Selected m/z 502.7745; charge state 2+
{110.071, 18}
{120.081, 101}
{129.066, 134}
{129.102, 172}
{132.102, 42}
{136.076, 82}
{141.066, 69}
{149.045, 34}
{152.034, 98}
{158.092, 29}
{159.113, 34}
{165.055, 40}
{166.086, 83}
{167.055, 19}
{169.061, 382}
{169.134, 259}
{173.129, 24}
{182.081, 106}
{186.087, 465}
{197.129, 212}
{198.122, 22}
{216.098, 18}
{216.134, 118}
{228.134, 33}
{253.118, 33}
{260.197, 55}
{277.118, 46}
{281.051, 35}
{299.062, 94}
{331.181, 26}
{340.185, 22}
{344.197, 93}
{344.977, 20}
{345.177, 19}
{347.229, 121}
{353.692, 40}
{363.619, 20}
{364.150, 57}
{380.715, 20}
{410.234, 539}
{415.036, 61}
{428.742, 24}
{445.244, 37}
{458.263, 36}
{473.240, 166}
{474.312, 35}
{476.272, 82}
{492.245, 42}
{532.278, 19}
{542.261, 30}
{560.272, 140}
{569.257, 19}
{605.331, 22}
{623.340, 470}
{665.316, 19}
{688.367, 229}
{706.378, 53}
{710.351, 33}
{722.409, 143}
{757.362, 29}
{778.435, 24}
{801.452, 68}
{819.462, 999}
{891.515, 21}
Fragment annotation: y1+ +L = 132.102, y2+ +K = 260.197, y3+ +S = 347.229, y4+ +E = 476.272, y5+ +F = 623.340, y6+ +V = 722.409, y7+ +P = 819.462, y7++ = 410.234, b2+ +GQ = 186.087, y4-H2O+ = 458.263, y5-H2O+ = 605.331, y7-H2O+ = 801.452, b2-NH3+ = 169.061, a2+ = 158.092, internal PV-CO = 169.134, internal PV = 197.129, internal SK-H2O = 198.122, internal SK = 216.134, internal FE = 277.118, internal PVF = 344.197, internal ESK = 345.177, internal FES = 364.150, internal PVFE = 473.240, internal FESK = 492.245, internal PVFES = 560.272, internal PVFESK = 688.367, Imm-F = 120.081
Peptide: GQPVFESKL
Confidence: 0.99
Mods: none
Chemical formula: C46H73N11O14
Monoisotopic mass: 1003.5338 Da
Share of listed intensity explained: 75%
Bonds covered: 7 of 8
Taxon: Homo sapiens
Order taken from the database: G1-Q2

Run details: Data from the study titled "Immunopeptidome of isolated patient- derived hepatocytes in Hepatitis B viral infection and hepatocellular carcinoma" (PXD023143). The sample is from Homo sapiens. Experimental condition: extract: HLA-I bound peptides (immunoprecipitation). No enzymatic digestion preceded the measurement of these peptides. The instrument was Orbitrap Fusion Lumos, and the fragmentation method was HCD.